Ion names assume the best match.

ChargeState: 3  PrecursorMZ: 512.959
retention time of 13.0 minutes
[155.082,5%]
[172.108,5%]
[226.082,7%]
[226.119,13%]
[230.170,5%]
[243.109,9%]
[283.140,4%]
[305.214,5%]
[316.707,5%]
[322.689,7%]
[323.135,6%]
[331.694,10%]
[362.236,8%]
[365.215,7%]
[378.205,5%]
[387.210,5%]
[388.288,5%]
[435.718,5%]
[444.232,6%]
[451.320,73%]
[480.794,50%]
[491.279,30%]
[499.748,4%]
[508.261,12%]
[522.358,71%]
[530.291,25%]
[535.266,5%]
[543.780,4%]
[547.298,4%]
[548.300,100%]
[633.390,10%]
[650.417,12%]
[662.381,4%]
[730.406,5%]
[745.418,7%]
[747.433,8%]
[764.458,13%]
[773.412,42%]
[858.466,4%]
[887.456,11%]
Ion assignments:
  451.320 y1
  522.358 y2
  650.417 y3
  764.458 y4
  362.236 b1
  491.279 b2
  548.300 b3
  773.412 b5
  887.456 b6
  633.390 y3-NH3
  747.433 y4-NH3
  530.291 b3-H2O
  745.418 a5
  155.082 int GP
  226.119 int PQ
  243.109 int QN
  283.140 int GPQ
  305.214 whole tag
Sequences that fit:
1) (tmtpro)-GEGPQNQAK(tmtpro) (prob. 0.99)
Modifications: a TMTpro tag on the N-terminus and a TMTpro tag on K9
Calculated monoisotopic mass: 1535.8553 Da
Intensity explained: 72%
From protein: Ribosome-binding protein 1 (Rrbp1, Q99PL5)
Species: Mus musculus

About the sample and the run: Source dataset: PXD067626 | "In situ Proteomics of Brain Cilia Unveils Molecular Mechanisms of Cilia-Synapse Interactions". Biological source: Mus musculus. Conditions of this sample: extract: streptavidin-enriched biotinylated proteins; fraction: fraction 4. Digestion: trypsin. The experiment used HCD for fragmentation.